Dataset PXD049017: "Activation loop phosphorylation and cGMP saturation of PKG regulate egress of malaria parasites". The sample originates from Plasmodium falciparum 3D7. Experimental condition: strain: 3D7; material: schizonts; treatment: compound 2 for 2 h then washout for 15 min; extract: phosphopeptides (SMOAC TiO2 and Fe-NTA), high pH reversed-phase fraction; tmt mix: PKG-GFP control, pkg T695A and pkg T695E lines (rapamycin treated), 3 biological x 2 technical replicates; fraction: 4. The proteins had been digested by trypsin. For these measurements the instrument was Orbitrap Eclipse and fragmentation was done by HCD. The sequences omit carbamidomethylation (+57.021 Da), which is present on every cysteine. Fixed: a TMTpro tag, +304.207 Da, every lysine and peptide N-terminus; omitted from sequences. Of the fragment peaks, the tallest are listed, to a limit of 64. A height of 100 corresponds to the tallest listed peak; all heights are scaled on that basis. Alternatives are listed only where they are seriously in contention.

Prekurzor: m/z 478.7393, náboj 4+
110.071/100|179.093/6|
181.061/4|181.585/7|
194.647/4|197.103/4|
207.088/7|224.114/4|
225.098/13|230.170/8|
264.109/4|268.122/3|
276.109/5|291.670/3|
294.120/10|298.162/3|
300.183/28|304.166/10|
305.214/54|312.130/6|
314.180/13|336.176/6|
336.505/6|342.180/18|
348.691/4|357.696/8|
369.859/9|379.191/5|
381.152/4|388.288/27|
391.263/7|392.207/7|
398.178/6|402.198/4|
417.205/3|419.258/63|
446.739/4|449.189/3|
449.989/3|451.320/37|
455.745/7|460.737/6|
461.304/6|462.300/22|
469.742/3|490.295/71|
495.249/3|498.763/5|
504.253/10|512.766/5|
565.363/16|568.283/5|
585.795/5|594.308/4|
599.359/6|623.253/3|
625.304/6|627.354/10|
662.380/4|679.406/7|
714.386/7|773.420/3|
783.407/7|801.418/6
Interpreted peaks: 110.07 [imm(H)], 197.10 [int. HS-28], 207.09 [int. HS-18], 225.10 [int. HS], 305.21 [intact tag], 314.18 [b3(2+)], 348.69 [b4-18(2+)], 357.70 [b4(2+)], 391.26 [a1], 392.21 [b5-98(2+)], 419.26 [b1], 451.32 [y1], 460.74 [b6-98(2+)], 462.30 [a2], 490.30 [b2], 504.25 [b7-98(2+)], 565.36 [y2], 568.28 [b8-98(2+)], 594.31 [y8-98(2+)], 599.36 [a3], 625.30 [b9-98(2+)], 627.35 [b3], 662.38 [y3-17], 679.41 [y3], 714.39 [b4], 783.41 [b5-98]
Assignment: NAHSS(+79.97)HSQNNK, low, 50%; NAHSSHS(+79.97)QNNK, low, 45%
Taxon: Plasmodium falciparum
Precursor neutral mass: 1910.928 Da